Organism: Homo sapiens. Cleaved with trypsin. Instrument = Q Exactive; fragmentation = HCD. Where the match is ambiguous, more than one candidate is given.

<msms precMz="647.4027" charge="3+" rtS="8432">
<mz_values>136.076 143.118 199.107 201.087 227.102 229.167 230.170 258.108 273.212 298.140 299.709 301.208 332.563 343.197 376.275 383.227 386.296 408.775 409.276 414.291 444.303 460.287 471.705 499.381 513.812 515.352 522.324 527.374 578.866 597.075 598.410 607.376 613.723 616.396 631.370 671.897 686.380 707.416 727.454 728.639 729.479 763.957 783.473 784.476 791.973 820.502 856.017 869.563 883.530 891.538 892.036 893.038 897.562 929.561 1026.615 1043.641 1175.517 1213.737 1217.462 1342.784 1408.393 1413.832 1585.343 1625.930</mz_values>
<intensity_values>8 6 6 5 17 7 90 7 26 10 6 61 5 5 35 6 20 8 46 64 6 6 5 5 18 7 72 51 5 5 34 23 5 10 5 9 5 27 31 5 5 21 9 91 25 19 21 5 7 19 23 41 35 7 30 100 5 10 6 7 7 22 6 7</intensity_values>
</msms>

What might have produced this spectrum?
(+229.16)-AIIAEGIPEALTRK(+229.16)
Est. probability: 0.99

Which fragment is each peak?
- y7, 1043.641
- b6, 784.476
- whole tag, 230.170
- y7 2+, 522.324
- b2, 414.291
- b1, 301.208
- b3, 527.374
- y5 2+, 409.276
- y1, 376.275
- b7, 897.562
- b4, 598.410
- b5, 727.454
- y7-NH3, 1026.615
- y11 2+, 707.416
- a1, 273.212
- y9 2+, 607.376
- y11, 1413.832
- y12 2+, 763.957
- a2, 386.296
- y13 2+, 820.502
- y7-NH3 2+, 513.812
- PE internal, 227.102
- y3-NH3, 616.396
- y9, 1213.737
- PEA internal, 298.140
- y10 2+, 671.897
- y2-NH3, 515.352
- y6-NH3, 929.561
- y10, 1342.784
- AEG internal, 258.108
- PE-CO internal, 199.107
- a7, 869.563
- y4-NH3, 729.479
- y8 2+, 578.866
- a3, 499.381
- AE internal, 201.087

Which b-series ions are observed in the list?
b1, b2, b3, b4, b5, b6 and b7.

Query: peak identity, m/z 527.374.
It is b3 at m/z 527.374: the first 3 residues (AII), charge 1+.